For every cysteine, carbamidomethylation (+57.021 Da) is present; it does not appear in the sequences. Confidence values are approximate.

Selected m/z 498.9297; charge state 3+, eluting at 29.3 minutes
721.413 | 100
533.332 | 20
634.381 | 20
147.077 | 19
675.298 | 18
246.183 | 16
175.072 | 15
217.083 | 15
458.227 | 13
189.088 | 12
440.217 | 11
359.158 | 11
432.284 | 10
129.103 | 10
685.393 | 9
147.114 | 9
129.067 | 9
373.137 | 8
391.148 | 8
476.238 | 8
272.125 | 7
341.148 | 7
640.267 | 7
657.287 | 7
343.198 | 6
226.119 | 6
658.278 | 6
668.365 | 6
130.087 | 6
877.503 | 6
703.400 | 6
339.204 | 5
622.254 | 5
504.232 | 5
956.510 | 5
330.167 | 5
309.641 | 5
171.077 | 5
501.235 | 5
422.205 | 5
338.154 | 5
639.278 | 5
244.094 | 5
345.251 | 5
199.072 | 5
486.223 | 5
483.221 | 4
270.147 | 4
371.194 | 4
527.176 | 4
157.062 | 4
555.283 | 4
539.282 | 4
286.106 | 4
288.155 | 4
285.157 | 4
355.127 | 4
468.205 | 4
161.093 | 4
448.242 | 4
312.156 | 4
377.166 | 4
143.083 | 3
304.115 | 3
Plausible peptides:
* SSSELNGVSTTSVVK, probability 99%
Modified residues: none; Molecular formula: C61H107N17O26; Theoretical neutral mass: 1493.7573 Da; Precursor error: +6.7 ppm; Matched intensity: 69%; From protein: Endophilin-A3 (SH3GL3, Q99963); Location: 263-277; Protein's organism: Homo sapiens; Neutral mass: 1493.767 Da
Matched peaks:
mz,ion
129.10,y1-H2O
130.09,y1-NH3
147.08,a2
147.11,y1
157.06,b2-H2O
161.09,internal ST-CO
171.08,internal ST-H2O
175.07,b2
189.09,internal ST
199.07,internal SE-H2O
217.08,internal SE
244.09,b3-H2O
246.18,y2
270.15,internal VST-H2O
285.16,internal LNG
286.11,internal SSE-H2O
288.16,internal VST
304.12,internal SSE
312.16,internal SEL-H2O
330.17,internal SEL
345.25,y3
373.14,b4-H2O
377.17,internal STTS
391.15,b4
432.28,y4
476.24,a5
486.22,b5-H2O
504.23,b5
533.33,y5
634.38,y6
657.29,b7-H2O
658.28,b7-NH3
675.30,b7
703.40,y7-H2O
721.41,y7
877.50,y9

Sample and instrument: The sample comes from Homo sapiens. Peptides were produced with trypsin as the protease. Precursors were fragmented using HCD.